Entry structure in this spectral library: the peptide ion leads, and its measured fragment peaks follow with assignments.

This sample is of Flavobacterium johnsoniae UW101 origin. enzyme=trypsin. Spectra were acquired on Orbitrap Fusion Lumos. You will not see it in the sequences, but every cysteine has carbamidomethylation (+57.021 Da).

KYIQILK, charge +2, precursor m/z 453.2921
101.070 75 Imm-Q
110.070 124
120.080 100
127.086 61
129.101 999 y1-H2O
130.085 295 y1-NH3
136.075 297 Imm-Y
141.101 65
147.058 52
147.112 500 y1
169.096 87
175.118 188
178.133 190
178.211 64
186.123 309
187.143 126
197.163 50
212.137 57
218.095 196
225.097 57
229.128 74
242.149 311
242.185 66 y2-H2O
246.089 121
247.143 114
249.159 149
260.195 223 y2
275.138 130 b2-NH3
277.153 127
311.137 89
319.764 49
321.156 107
355.232 199 int(IQI)
373.279 158 y3
378.179 71
380.215 126
388.220 60 b3-NH3
389.221 183
405.211 371 int(YIQ)
405.242 72
444.243 54
444.778 111 parent-NH3++
445.238 51
484.311 74 y4-NH3
485.306 79
501.336 55 y4
516.279 137 b4-NH3
518.295 120 int(YIQI)
533.306 153 b4
548.284 78
560.312 81
572.473 49
614.420 245 y5
618.395 71 a5
629.362 113 b5-NH3
630.416 98
646.388 63 b5
651.345 73
661.367 169
692.327 131
694.349 370
732.400 59
777.483 407 y6
803.400 71
Conf.: 0.99

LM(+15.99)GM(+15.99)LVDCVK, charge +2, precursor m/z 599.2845
110.070 37
129.101 122 y1-H2O
130.085 79 y1-NH3
136.075 152
141.065 30
147.112 151 y1
169.133 115
171.075 32
180.101 999
197.128 219 b2-CH4SO
205.063 84
240.097 30
244.099 58
246.180 76 y2
251.101 246
254.149 71 b3-CH4SO
261.125 130 b2
276.063 35
279.096 66
284.122 33
288.100 36
318.147 160 b3
352.097 64 int(M(+15.99)GM(+15.99))
366.147 56
375.132 55 int(VDC)
401.183 38 b4-CH4SO
406.210 257 y3
408.717 33
417.215 34 int(GM(+15.99)LV)
464.248 117
465.182 70 b4
478.745 47
488.214 28 int(LVDC)
510.745 130 y9-CH4SO++
517.768 42
521.236 358 y4
535.287 101
542.742 57 y9++
550.270 39
567.285 100 parent-CH4SO++
608.320 31
613.333 28 b6-CH4SO
620.304 266 y5
640.338 34
727.347 40
733.387 324 y6
753.423 31
754.422 54
756.419 30
792.371 29
816.419 59 y7-CH4SO
852.425 57
873.444 692 y8-CH4SO
880.422 45 y7
888.390 29 b8-CH4SO
916.481 30
917.482 58
937.442 538 y8
947.432 28
956.482 72
996.575 42
1010.487 40
1020.478 105 y9-CH4SO
1084.479 42 y9
Conf.: 0.99